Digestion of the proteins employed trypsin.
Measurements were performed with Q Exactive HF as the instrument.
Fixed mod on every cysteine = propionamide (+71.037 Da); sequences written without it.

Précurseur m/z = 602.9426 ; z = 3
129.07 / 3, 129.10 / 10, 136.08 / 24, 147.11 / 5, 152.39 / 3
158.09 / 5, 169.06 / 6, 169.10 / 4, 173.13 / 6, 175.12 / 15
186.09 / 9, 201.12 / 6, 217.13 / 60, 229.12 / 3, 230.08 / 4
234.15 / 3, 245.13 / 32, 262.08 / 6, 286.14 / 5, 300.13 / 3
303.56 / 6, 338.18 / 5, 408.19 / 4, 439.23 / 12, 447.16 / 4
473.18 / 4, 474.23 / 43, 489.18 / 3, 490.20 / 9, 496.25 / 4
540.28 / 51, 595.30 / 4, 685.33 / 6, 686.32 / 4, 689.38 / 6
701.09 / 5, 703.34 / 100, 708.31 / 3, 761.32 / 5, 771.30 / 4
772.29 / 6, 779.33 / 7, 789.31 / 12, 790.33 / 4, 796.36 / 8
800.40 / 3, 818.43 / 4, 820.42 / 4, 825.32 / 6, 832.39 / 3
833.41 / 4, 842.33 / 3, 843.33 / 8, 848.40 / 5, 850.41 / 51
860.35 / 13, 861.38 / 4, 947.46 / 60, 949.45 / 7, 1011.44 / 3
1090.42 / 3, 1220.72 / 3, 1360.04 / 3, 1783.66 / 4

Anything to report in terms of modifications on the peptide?
Modified: yes (oxidation on M4).

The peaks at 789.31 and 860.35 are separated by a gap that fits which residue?
Gap: 71.04 | Match: alanine (A) | Residue mass: 71.04

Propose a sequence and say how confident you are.
GQNM[+15.9949]LDGGAPFYTTYR (near certain, 99%)

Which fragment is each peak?
175.12  y1+
338.18  y2+
439.23  y3+
540.28  y4+
703.34  y5+
850.41  y6+
947.46  y7+
474.23  y7++
186.09  b2+
300.13  b3+
447.16  b4+
789.31  b8+
860.35  b9+
685.33  y5-H2O+
686.32  y5-NH3+
169.06  b2-NH3+
496.25  b5-CH4SO+
771.30  b8-H2O+
772.29  b8-NH3+
796.36  b9-CH4SO+
843.33  b9-NH3+
158.09  a2+
761.32  a8+
129.07  internal GA
169.10  internal AP
201.12  internal LD-CO
217.13  internal PF-CO
229.12  internal LD
230.08  internal DGG
245.13  internal PF
262.08  internal NM[+15.9949]
286.14  internal LDG
408.19  internal PFY
136.08  immonium Y